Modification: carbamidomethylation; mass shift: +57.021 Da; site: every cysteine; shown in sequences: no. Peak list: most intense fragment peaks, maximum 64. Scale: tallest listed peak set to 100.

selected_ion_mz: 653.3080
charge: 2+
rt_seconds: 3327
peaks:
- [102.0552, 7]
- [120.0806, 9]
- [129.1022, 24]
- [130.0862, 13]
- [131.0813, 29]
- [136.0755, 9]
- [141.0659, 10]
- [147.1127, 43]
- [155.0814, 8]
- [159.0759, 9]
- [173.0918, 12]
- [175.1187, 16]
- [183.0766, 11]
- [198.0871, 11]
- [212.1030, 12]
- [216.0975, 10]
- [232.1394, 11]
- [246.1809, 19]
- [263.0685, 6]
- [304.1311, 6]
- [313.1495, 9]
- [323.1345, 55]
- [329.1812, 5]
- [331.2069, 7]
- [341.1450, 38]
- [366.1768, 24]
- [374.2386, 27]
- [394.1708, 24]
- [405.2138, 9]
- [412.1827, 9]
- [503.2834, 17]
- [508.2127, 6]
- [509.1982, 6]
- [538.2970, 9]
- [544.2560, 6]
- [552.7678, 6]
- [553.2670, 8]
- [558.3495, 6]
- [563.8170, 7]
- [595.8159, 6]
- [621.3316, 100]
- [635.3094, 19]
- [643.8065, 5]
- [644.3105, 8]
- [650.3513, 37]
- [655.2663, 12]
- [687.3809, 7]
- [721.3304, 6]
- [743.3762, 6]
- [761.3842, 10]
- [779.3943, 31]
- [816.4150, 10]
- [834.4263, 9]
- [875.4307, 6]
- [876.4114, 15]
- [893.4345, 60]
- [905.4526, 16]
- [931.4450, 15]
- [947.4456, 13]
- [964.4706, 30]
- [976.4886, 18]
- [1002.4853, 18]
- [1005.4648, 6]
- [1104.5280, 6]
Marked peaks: 175.1187: y1 +R, 232.1394: y2 +G, 331.2069: y3 +V, 687.3809: y6 +DQI, 816.4150: y7 +E, 931.4450: y8 +D, 1002.4853: y9 +A, 304.1311: b3 +VGM[Oxidation], 129.1022: a2, 644.3105: parent-18^2, 102.0552: imm(E)
Candidate sequences: {"VGM[Oxidation]ADEDQIVGR": "strong"}
Formula: C52H88N16O21S
Error: -1.2 ppm
Matched intensity: 13%
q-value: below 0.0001
Observed mass: 1304.601 Da

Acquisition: The peptides come from proteins digested with trypsin. The instrument in this experiment was Orbitrap Exploris 480; ions were fragmented by HCD.